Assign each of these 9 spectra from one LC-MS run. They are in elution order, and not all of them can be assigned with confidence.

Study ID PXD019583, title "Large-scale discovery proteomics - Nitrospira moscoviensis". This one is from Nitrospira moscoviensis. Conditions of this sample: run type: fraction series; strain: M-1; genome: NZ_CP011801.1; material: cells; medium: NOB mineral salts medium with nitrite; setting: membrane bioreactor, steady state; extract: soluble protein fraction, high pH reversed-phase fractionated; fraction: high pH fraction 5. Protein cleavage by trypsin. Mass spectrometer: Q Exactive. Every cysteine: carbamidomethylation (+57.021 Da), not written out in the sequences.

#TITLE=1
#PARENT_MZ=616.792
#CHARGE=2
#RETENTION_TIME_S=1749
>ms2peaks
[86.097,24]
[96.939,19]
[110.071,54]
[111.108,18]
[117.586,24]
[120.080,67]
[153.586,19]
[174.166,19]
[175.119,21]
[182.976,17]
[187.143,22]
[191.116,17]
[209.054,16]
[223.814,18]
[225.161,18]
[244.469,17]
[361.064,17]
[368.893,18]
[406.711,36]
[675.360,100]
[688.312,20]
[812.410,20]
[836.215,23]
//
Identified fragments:
675.360 y_7
120.080 imm. F
110.071 imm. H
406.711 y_8++
175.119 y_1
812.410 y_8
191.116 a_2
Sequence: FADSHGMVGVGR
ID confidence: 0.90
Calculated mass: 1231.5768 Da
Explained intensity: 51%
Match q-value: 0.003
Protein: YncE family protein (NITMOv2_4499, A0A0K2GIT7)
Position in protein: 285-296

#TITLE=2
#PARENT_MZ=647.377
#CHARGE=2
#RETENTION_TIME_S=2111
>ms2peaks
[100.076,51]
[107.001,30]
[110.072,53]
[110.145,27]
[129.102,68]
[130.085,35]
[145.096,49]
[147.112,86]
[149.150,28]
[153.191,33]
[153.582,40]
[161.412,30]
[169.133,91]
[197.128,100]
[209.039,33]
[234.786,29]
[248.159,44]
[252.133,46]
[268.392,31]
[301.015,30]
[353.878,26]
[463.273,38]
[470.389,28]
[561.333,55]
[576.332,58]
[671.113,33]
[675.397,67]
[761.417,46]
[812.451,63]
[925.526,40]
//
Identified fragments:
197.128 int(PV)
169.133 int(PV-CO)
147.112 y_1
129.102 y_1-H2O
675.397 y_6
812.451 y_7
576.332 y_5
561.333 y_10++
110.072 imm. H
145.096 a_2
252.133 b_3-H2O
248.159 y_2
463.273 y_8++
130.085 y_1-NH3
Sequence: ATPVLHVSQLTK
ID confidence: 0.99
Calculated mass: 1292.7452 Da
Explained intensity: 61%
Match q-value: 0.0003
Protein: ABC-type transport system, ATP-binding component (NITMOv2_3673, A0A0K2GGH9)
Position in protein: 2-13

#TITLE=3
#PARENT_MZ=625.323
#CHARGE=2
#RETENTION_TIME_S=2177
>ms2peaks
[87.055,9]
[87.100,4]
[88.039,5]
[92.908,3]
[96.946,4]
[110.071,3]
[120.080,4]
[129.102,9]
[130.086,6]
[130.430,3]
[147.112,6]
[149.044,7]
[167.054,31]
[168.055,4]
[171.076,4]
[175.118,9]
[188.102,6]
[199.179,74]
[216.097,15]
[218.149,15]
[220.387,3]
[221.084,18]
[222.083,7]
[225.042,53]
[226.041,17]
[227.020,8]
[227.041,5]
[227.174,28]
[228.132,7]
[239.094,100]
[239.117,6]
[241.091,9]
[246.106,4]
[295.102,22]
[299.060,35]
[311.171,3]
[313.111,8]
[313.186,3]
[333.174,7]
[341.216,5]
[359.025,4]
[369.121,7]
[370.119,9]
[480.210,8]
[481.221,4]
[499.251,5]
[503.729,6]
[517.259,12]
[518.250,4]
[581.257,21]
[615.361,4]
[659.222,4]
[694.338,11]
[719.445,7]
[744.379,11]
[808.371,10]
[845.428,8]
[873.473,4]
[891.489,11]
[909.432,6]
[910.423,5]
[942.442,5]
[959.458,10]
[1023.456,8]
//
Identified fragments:
199.179 a_2
227.174 b_2
581.257 y_5
218.149 y_2
517.259 y_5-CH4SO
694.338 y_6
744.379 y_7-CH4SO
87.055 imm. N
129.102 y_1-H2O
480.210 y_4
845.428 y_8-CH4SO
333.174 y_3
503.729 y_9-NH3++
147.112 y_1
909.432 y_8
130.086 y_1-NH3
88.039 imm. D
341.216 b_3
Sequence: LLNTNITM[Oxidation]DAK
ID confidence: 0.99
Calculated mass: 1248.6384 Da
Explained intensity: 33%
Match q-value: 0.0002
Protein: Osmotically inducible, stress-inducible membrane protein (osmC, A0A0K2GCW1)
Position in protein: 128-138

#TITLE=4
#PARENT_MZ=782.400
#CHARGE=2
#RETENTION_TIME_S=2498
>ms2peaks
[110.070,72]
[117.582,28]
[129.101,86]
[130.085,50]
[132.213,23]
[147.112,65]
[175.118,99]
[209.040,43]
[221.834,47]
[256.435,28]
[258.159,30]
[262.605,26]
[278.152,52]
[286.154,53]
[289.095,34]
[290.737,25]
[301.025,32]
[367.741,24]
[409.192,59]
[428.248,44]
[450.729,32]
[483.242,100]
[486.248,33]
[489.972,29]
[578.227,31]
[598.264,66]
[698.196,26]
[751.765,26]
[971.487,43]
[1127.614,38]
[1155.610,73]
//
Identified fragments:
129.101 y_1-H2O
1155.610 b_12
147.112 y_1
409.192 y_3
278.152 y_2
130.085 y_1-NH3
971.487 b_10
1127.614 a_12
486.248 b_10++
450.729 b_9++
Sequence: RIEAQTGSGALAMMK
ID confidence: 0.90
Calculated mass: 1562.7909 Da
Explained intensity: 37%
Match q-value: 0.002
Protein: Alanine--tRNA ligase (alaS, A0A0K2GD80)
Position in protein: 695-709

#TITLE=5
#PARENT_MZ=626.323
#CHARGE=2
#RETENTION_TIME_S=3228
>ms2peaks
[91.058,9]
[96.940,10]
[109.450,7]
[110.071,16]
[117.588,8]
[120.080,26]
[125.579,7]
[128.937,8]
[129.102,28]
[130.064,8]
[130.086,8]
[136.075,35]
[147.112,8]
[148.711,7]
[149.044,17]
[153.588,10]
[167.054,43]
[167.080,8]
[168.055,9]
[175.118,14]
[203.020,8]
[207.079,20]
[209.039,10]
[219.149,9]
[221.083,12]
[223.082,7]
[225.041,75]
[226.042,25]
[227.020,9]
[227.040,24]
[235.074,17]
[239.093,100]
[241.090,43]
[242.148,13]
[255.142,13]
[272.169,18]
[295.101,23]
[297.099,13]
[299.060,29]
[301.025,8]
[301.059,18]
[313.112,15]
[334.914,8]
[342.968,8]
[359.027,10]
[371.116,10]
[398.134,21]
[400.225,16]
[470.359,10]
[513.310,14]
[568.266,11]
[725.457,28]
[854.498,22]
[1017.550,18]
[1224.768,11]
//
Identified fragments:
136.075 imm. Y
725.457 y_6
854.498 y_7
398.134 b_3
207.079 a_2
1017.550 y_8
272.169 y_2
235.074 b_2
400.225 y_3
513.310 y_4
175.118 y_1
255.142 y_2-NH3
Sequence: M[Oxidation]SYEVLLQPR
ID confidence: 0.99
Calculated mass: 1250.6329 Da
Explained intensity: 24%
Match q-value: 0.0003
Protein: Plasmid stabilization system protein (NITMOv2_1736, A0A0K2GB09)
Position in protein: 1-10

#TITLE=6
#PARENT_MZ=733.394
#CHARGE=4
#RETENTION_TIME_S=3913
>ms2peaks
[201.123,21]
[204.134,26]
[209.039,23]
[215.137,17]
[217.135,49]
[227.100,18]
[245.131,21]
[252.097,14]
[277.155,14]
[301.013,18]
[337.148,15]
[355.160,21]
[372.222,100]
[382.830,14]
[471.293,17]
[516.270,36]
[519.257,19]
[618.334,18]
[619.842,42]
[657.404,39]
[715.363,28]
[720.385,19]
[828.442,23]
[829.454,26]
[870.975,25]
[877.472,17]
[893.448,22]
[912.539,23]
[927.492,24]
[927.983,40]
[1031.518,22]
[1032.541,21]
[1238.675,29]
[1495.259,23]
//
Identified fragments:
372.222 y_4
715.363 y_7
204.134 y_2
828.442 y_8
471.293 y_5
Sequence: WEDIKQEHAIQKPVTLSVIEDVPAGK
ID confidence: 0.60

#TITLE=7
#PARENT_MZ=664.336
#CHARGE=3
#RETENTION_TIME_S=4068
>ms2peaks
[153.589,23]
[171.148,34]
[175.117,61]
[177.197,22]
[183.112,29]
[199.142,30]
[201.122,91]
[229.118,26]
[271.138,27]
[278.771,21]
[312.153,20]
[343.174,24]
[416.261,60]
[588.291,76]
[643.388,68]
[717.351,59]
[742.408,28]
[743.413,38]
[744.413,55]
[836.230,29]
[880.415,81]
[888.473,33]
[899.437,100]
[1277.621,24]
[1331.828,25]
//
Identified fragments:
899.437 b_8
201.122 int(DI-CO)
880.415 y_8
588.291 b_5
175.117 y_1
416.261 y_4
717.351 y_7
229.118 int(DI)
343.174 b_6++
312.153 int(PVD)
Sequence: RCTGLPVDIVYGEDGIAR
ID confidence: 0.90
Calculated mass: 1989.9942 Da
Explained intensity: 55%
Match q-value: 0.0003
Protein: 1-deoxy-D-xylulose 5-phosphate reductoisomerase (dxr, A0A0K2GA35)
Position in protein: 68-85

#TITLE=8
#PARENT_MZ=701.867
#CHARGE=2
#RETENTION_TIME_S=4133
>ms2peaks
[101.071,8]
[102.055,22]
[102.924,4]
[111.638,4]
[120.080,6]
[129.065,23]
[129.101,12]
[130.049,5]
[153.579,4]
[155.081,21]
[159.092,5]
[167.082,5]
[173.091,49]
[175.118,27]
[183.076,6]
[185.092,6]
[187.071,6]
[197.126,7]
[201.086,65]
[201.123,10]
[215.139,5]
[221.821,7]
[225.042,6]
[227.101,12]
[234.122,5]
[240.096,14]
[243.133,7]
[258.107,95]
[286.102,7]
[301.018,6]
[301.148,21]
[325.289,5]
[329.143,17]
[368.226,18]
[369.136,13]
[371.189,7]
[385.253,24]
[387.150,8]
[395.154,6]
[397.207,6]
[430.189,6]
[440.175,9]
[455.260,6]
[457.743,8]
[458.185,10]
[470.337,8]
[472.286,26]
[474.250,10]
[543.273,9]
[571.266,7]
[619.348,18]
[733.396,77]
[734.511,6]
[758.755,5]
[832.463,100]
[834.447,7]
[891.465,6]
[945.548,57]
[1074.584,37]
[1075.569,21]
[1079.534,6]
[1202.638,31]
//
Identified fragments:
832.463 y_7
258.107 b_3
733.396 y_6
201.086 b_2
945.548 y_8
173.091 a_2
1074.584 y_9
1202.638 y_11
175.118 y_1
472.286 y_4
385.253 y_3
129.065 int(GA)
102.055 imm. E
301.148 a_4
368.226 y_3-NH3
619.348 y_5
329.143 b_4
240.096 b_3-H2O
458.185 b_5
440.175 b_5-H2O
543.273 a_6
101.071 int(GA-CO)
387.150 int(EGAE)
571.266 b_6
371.189 int(GAEI)
243.133 int(EI)
455.260 y_4-NH3
430.189 a_5
183.076 b_2-H2O
187.071 int(EG)
185.092 int(SP)
120.080 imm. F
215.139 int(EI-CO)
167.082 int(SP-H2O)
Sequence: AEGAEIVNFSPLR
ID confidence: 0.99
Calculated mass: 1401.7252 Da
Explained intensity: 79%
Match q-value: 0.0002
Protein: Cobyrinate a,c-diamide synthase (cbiA, A0A0K2GBA6)
Position in protein: 274-286

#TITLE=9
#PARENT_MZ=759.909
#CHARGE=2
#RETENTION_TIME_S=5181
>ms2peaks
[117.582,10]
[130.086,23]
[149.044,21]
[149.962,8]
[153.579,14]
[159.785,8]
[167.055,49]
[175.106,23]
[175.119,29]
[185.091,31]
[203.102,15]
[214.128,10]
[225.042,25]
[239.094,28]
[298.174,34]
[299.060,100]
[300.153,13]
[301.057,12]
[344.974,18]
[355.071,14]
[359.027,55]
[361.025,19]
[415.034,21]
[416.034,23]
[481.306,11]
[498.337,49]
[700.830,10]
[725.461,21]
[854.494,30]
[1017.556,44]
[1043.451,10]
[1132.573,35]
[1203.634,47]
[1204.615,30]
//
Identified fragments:
498.337 y_4
1203.634 y_10
1017.556 y_8
1132.573 y_9
298.174 b_3-H2O
185.091 b_2-H2O
854.494 y_7
175.119 y_1
175.106 a_2
725.461 y_6
203.102 b_2
300.153 int(LAD)
481.306 y_4-NH3
Sequence: TTLADYENLPLLR
ID confidence: 0.99
Calculated mass: 1517.8090 Da
Explained intensity: 43%
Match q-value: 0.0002
Protein: DNA2/NAM7 helicase helicase domain-containing protein (NITMOv2_0128, A0A0K2G6J9)
Position in protein: 308-320